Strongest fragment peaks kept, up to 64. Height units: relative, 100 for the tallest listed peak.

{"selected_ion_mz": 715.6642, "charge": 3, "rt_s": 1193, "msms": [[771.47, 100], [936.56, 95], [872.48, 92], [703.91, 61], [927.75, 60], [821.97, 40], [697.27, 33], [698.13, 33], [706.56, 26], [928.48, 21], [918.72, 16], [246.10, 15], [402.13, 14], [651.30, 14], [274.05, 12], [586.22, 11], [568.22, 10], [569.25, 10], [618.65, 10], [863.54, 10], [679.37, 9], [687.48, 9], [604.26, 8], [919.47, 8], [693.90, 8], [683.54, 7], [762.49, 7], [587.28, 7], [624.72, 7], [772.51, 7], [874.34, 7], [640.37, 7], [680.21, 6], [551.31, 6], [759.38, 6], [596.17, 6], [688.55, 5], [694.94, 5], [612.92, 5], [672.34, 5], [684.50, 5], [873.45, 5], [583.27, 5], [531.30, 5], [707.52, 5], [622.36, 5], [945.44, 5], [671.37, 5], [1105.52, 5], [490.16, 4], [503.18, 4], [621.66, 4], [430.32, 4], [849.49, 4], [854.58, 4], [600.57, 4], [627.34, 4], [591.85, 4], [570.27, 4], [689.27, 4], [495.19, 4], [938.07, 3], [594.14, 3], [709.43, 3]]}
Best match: C(cam)LQTTPTTHC(cam)ADNNTIAAR, probability 99%
Modified residues: carbamidomethylation on C1 and carbamidomethylation on C10
Formula: C85H141N29O32S2
Monoisotopic mass: 2143.9739 Da
Mass error: -1.5 ppm
Share of listed intensity explained: 49%
Bond coverage: 13 of 18
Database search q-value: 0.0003
Order taken from the database: C1-L2, P6-T7, I16-A17, A18-R19
Assigned peaks:
y2	246.10
b2	274.05
b3	402.13
y4	430.32
b4	503.18
y5	531.30
b5-H2O	586.22
b5	604.26
y11++	621.66
y12++	672.34
b12++	693.90
y7	759.38
y14++	771.47
y15++	821.97
y16-H2O++	863.54
y16++	872.48
y8	874.34
y17++	936.56
y9	945.44
y10	1105.52

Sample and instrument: Mass spectrometer: Orbitrap Fusion ETD. Fragmentation method: CID. Fragments were measured at unit resolution, so match them within 0.5 m/z. The sample consists of synthetic peptides.